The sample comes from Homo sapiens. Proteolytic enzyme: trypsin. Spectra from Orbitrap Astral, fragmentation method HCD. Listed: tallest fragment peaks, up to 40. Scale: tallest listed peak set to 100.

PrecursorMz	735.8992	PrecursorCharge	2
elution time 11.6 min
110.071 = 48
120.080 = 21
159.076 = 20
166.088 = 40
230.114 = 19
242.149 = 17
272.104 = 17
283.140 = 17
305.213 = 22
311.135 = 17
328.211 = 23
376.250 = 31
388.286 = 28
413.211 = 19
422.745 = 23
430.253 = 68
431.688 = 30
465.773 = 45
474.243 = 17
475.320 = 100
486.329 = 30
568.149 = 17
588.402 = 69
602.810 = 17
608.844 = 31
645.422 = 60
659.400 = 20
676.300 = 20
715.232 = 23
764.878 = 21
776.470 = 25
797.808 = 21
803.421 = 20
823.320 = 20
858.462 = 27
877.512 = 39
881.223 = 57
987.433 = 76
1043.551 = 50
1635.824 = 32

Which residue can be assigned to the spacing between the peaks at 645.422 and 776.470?
Gap 131.048: methionine (M), residue mass 131.040.

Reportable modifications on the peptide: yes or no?
Yes - a TMTpro tag on the N-terminus.

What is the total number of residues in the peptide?
The peptide is 13 residues long.

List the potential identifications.
[+304.2071]-AVIGMTAGATGAF
Reliability: almost certain

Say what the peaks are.
120.080 (imm. F), 166.088 (y1), 230.114 (int(TAG)), 305.213 (cleaved tag), 376.250 (b1), 475.320 (b2), 588.402 (b3), 645.422 (b4), 776.470 (b5), 877.512 (b6)

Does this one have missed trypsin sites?
Missed cleavages: none.

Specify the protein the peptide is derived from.
Mitochondrial 2-oxoglutarate/malate carrier protein (SLC25A11, Q02978), residues 123 to 135.